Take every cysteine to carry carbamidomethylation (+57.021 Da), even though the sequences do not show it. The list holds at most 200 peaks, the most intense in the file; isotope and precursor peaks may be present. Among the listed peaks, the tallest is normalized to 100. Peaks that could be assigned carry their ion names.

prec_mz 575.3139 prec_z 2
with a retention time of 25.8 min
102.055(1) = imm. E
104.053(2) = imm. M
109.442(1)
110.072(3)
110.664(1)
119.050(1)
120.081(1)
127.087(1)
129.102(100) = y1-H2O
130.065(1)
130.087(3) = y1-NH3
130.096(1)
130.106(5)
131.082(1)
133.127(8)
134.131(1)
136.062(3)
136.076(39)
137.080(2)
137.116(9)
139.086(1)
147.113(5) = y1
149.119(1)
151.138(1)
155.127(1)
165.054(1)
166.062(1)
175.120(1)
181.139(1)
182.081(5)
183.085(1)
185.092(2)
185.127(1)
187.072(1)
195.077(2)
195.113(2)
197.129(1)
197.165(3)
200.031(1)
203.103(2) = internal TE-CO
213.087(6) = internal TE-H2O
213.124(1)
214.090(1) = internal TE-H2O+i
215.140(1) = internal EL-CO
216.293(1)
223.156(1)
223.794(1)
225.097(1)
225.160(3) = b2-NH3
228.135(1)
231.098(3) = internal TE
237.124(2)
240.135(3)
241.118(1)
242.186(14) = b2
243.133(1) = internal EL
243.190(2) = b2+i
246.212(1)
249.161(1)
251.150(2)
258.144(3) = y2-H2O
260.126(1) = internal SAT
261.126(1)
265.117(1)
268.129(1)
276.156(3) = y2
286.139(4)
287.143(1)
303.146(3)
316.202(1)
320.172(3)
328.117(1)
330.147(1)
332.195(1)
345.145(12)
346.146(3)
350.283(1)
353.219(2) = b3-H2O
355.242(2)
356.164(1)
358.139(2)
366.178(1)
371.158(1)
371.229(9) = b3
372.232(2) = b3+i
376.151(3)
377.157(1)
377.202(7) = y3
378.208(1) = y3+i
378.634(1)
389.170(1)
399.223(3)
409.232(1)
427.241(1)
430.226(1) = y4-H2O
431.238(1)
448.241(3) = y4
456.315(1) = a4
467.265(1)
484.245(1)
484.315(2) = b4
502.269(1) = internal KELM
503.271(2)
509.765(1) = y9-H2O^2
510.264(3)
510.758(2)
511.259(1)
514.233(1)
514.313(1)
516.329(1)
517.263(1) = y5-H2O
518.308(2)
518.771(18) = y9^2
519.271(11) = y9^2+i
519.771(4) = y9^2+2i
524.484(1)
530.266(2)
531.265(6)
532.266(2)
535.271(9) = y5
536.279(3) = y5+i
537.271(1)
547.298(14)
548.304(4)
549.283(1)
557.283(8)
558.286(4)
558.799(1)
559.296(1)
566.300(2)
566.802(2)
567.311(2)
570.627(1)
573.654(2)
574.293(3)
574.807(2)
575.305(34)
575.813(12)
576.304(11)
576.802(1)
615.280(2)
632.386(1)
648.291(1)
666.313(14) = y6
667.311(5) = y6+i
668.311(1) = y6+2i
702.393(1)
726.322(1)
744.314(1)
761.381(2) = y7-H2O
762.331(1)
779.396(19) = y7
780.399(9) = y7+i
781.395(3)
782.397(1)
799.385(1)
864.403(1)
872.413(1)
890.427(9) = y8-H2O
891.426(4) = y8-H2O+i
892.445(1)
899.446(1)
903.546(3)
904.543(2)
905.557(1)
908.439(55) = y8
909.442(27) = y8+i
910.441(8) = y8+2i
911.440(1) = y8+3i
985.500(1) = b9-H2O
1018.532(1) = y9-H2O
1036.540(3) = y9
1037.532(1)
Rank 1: LKELMSATEK (99%)
Mods: none | Calculated mass: 1148.6111 Da | Error: +1.9 ppm | Matched intensity: 56% | Backbone bonds with an ion: 9 of 9 | Protein match: Centrosomal protein of 131 kDa (CEP131, Q9UPN4) | Location: 680-689 | Protein's organism: Homo sapiens | Observed mass: 1148.613 Da | Order not shown by the fragments: none

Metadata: The sample was prepared from Homo sapiens. Sample details: extract: whole proteome; method: triplex SILAC (light/medium/heavy), basic reversed-phase fractionation, Q Exactive; silac mix: light DMSO, medium lenalidomide 1 uM, heavy lenalidomide 10 uM; fraction: 03. Proteolytic enzyme: trypsin. Acquired with HCD fragmentation.